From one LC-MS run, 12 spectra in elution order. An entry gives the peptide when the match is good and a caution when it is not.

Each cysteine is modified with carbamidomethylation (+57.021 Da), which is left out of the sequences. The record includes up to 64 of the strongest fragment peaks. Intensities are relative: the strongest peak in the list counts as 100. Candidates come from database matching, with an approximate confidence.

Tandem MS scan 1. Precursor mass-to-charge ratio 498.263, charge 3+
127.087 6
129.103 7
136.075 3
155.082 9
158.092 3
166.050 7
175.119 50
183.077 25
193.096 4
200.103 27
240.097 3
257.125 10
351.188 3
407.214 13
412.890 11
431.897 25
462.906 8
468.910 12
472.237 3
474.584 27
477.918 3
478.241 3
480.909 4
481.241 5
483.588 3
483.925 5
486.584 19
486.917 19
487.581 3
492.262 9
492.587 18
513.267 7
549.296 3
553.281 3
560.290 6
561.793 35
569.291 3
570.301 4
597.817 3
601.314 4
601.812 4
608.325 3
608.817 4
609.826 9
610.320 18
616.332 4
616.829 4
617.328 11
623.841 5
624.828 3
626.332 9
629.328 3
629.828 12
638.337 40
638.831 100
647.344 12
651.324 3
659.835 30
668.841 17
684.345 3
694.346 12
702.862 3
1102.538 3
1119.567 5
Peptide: AQGPPGRQPTRGDR
Probability: 80%
Peak assignments: 175.119: y1 | 351.188: y6(2+) | 570.301: y10(2+) | 412.890: y11(3+) | 647.344: y12(2+) | 431.897: y12(3+) | 474.584: y13(3+) | 200.103: b2 | 257.125: b3 | 659.835: b13(2+) | 158.092: y1-17 | 684.345: y6-17 | 513.267: y9-17(2+) | 561.793: y10-17(2+) | 609.826: y11-18(2+) | 610.320: y11-17(2+) | 638.337: y12-18(2+) | 638.831: y12-17(2+) | 702.862: y13-17(2+) | 183.077: b2-17 | 240.097: b3-17 | 651.324: b13-17(2+) | 492.262: prec-18(3+) | 492.587: prec-17(3+) | 127.087: GP-28 internal | 155.082: GP internal

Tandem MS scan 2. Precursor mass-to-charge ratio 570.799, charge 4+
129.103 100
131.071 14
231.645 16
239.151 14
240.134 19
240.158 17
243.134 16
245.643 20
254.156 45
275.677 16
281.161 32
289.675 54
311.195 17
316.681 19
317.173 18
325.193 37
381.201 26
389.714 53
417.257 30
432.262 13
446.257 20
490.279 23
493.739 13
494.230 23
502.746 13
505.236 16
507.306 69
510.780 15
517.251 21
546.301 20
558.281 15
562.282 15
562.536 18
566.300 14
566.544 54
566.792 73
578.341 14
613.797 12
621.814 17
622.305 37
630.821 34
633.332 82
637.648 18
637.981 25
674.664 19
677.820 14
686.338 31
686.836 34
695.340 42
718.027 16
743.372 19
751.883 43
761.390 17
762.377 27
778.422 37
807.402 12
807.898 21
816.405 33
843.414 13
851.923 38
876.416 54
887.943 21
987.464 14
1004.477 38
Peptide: unassigned

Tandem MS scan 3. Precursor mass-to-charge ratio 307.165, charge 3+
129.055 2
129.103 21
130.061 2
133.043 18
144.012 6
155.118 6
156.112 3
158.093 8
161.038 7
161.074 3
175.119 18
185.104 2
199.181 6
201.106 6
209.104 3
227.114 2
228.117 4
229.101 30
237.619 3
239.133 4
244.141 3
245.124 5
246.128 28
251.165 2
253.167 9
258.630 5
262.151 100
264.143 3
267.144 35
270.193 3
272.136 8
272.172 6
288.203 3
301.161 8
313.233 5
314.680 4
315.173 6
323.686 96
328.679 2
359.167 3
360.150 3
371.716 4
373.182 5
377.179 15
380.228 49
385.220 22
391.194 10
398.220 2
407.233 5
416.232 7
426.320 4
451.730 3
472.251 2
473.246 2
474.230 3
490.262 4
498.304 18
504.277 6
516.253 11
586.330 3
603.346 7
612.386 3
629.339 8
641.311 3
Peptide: CLLRDSR
Probability: 90%
Peak assignments: 175.119: y1 | 262.151: y2 | 377.179: y3 | 267.144: y4(2+) | 323.686: y5(2+) | 380.228: y6(2+) | 158.093: y1-17 | 244.141: y2-18 | 245.124: y2-17 | 359.167: y3-18 | 360.150: y3-17 | 516.253: y4-17 | 258.630: y4-17(2+) | 629.339: y5-17 | 314.680: y5-18(2+) | 315.173: y5-17(2+) | 371.716: y6-17(2+) | 641.311: b5-17 | 133.043: a1 | 246.128: a2 | 301.161: prec-18(3+) | 270.193: LR internal | 272.136: RD internal | 385.220: LRD internal | 472.251: LRDS internal | 498.304: LLRD internal

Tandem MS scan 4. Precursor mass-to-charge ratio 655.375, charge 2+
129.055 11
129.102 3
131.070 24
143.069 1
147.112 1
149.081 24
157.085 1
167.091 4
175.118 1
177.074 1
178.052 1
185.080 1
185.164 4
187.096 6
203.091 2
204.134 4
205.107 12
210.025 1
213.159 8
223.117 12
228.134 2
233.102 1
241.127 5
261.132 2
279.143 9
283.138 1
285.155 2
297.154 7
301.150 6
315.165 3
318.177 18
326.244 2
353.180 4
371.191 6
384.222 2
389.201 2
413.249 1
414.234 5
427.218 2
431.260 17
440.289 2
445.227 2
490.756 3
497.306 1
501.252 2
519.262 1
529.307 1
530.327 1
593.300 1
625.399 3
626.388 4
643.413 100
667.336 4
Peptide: not identified

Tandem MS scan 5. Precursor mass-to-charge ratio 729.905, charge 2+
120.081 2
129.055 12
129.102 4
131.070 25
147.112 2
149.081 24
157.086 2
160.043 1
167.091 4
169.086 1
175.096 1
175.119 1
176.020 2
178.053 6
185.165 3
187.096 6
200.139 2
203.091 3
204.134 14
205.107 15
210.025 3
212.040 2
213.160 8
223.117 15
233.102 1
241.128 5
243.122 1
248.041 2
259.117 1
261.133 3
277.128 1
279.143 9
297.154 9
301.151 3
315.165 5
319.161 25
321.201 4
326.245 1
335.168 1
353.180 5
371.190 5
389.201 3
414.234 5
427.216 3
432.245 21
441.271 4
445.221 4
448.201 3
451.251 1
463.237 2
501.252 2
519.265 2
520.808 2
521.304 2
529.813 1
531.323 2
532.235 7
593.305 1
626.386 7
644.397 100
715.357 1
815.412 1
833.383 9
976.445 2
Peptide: KADWALRWIGDK
Probability: 60%
Peak assignments: 147.112: y1 | 319.161: y3 | 432.245: y4 | 200.139: b2 | 315.165: b3 | 129.102: y1-18 | 301.151: y3-18 | 414.234: y4-18 | 297.154: b3-18

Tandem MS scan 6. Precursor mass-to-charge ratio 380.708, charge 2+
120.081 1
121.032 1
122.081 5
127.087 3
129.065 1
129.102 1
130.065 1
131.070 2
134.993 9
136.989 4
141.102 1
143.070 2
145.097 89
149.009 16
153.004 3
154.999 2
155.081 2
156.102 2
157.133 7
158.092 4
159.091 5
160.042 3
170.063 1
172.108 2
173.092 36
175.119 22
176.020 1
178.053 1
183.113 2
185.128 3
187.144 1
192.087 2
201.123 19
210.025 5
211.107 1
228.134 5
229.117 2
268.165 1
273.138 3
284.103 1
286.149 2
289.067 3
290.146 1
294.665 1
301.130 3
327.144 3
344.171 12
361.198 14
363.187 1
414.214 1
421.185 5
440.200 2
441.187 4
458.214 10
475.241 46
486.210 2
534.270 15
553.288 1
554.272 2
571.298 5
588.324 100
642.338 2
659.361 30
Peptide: not identified

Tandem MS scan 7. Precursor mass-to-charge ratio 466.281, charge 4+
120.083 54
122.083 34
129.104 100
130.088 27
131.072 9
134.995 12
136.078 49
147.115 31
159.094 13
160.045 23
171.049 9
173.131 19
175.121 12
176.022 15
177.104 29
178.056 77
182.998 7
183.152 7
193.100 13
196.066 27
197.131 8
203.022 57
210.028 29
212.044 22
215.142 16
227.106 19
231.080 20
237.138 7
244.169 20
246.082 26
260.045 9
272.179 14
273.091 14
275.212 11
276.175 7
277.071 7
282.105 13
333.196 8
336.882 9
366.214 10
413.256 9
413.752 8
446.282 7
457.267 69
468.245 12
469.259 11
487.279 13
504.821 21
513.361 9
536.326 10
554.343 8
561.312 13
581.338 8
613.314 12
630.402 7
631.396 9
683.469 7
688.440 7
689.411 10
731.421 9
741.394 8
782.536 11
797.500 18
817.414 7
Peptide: KKEPEEIPEVAVLKPR
Probability: 45%
Peak assignments: 175.121: y1 | 272.179: y2 | 513.361: y4 | 683.469: y6 | 782.536: y7 | 504.821: y9(2+) | 336.882: y9(3+) | 129.104: b2(2+) | 741.394: b6

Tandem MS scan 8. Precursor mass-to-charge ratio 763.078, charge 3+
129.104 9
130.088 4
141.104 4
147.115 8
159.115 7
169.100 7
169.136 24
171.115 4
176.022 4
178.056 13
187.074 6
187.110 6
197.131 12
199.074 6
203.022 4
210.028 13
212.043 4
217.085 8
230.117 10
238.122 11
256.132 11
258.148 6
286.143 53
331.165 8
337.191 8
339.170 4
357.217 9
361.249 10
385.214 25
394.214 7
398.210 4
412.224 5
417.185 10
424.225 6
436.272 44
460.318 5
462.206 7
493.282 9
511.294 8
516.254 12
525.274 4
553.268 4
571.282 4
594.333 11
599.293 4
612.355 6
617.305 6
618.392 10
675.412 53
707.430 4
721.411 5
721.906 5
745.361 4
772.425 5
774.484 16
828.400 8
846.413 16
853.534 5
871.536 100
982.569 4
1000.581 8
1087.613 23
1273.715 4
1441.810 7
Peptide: EVGYSGIGLLLNEAPVNTSLIK
Probability: 85%
Peak assignments: 147.115: y1 | 460.318: y4 | 675.412: y6 | 774.484: y7 | 871.536: y8 | 436.272: y8(2+) | 286.143: b3 | 129.104: y1-18 | 130.088: y1-17 | 745.361: b8-18 | 258.148: a3 | 412.224: PVNT internal

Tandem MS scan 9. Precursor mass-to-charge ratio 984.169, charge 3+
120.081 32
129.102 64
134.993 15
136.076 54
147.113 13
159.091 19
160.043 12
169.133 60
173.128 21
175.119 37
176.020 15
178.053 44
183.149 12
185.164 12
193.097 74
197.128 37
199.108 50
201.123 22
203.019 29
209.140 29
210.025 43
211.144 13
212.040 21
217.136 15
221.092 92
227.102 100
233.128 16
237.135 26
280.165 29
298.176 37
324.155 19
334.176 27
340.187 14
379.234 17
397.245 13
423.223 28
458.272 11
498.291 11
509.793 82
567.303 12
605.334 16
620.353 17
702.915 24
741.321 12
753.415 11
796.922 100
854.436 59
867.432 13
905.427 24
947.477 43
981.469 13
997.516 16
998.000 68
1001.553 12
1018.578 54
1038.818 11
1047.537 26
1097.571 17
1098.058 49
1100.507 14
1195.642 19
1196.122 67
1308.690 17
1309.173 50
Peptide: unknown

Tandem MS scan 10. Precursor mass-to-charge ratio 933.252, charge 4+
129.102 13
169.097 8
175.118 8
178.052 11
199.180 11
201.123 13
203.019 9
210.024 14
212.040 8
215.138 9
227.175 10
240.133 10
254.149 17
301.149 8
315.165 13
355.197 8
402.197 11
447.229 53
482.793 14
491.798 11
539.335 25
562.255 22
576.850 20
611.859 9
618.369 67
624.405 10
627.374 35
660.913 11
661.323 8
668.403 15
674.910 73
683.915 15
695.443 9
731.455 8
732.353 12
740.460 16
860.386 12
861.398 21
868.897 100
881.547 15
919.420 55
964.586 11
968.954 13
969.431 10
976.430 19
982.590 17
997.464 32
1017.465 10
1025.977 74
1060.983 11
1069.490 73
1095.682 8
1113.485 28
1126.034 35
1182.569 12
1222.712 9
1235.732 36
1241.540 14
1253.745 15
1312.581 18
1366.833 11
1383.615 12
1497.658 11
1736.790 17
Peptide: not identified

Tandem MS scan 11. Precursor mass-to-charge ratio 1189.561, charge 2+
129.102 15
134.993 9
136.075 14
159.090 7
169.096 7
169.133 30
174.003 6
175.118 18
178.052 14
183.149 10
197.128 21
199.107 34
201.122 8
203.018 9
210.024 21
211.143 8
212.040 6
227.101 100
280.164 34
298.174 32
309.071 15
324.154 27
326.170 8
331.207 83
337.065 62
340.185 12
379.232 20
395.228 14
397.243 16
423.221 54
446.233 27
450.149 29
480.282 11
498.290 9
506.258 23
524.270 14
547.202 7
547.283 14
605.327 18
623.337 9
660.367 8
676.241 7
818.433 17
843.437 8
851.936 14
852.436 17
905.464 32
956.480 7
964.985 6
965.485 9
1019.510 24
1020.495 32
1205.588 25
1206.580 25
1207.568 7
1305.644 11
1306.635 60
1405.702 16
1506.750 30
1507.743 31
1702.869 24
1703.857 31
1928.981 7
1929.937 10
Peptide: no reliable match

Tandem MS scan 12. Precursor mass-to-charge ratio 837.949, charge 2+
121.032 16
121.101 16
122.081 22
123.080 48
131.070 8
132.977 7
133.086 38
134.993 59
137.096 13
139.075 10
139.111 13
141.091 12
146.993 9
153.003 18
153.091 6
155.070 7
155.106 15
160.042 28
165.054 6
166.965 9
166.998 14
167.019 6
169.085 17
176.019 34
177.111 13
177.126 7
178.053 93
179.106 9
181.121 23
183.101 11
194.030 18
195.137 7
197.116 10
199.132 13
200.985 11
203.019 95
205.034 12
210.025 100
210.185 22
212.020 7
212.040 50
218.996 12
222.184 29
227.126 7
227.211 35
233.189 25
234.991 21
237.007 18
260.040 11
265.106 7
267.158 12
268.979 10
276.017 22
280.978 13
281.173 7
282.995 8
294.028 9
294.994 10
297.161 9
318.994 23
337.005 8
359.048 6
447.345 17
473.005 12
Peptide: unknown

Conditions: Organism of origin: Mus musculus. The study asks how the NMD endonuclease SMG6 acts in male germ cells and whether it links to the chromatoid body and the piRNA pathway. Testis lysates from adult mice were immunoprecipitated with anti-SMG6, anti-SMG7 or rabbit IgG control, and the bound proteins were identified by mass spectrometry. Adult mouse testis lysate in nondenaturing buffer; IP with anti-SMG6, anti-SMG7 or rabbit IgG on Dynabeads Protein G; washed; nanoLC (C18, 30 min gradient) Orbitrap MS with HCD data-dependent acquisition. The digesting enzyme was trypsin. Setup: LTQ Orbitrap Elite, HCD.